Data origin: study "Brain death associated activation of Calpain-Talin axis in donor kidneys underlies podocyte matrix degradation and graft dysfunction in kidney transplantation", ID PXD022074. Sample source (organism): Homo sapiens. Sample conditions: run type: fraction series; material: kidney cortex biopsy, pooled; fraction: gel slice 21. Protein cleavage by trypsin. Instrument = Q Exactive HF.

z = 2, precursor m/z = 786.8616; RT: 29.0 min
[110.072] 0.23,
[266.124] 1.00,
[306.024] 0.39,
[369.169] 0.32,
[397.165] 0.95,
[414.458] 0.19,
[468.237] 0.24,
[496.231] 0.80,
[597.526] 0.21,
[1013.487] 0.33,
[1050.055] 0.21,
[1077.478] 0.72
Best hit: AGHMVPSDQGDM(ox)ALK, probability 60%
Annotated peaks: 1077.478 [y10] | 266.124 [b3] | 397.165 [b4] | 496.231 [b5] | 1013.487 [y10-CH4SO] | 369.169 [a4] | 468.237 [a5] | 110.072 [immonium H]